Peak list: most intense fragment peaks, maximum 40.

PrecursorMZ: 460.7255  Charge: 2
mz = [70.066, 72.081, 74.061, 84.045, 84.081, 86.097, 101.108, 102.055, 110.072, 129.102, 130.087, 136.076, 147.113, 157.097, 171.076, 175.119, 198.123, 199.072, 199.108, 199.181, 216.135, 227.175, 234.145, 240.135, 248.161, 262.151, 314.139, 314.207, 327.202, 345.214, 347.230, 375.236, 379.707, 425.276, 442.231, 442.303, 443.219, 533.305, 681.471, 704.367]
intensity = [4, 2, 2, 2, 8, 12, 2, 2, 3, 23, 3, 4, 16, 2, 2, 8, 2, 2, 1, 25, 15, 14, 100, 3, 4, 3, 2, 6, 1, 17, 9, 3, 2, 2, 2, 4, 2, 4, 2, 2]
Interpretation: ESGNGTLSR 0.90
Modifications: none
Elemental formula: C35H61N13O16
Error: +0.6 ppm
Matched intensity: 12%
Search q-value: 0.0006
From protein: IQ motif and SEC7 domain-containing protein 1 (IQSEC1, Q6DN90)
Protein positions: 896-904
Measured neutral mass: 919.436 Da
Peaks accounted for: imm. T = 74.06; imm. E-H2O = 84.05; imm. L/I = 86.10; a1 = 102.06; y1 = 175.12; b2-H2O = 199.07; y2 = 262.15; y3 = 375.24; y5 = 533.31; y7 = 704.37

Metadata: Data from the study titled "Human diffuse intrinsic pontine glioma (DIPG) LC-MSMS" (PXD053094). Material from Homo sapiens was analysed. Sample details: material: anti-Flag immunoprecipitate from whole-cell lysate; extract: Flag affinity pull-down, SDS-PAGE gel bands. The protein sample was treated with trypsin for digestion. Fragmentation: HCD; instrument: Q Exactive HF.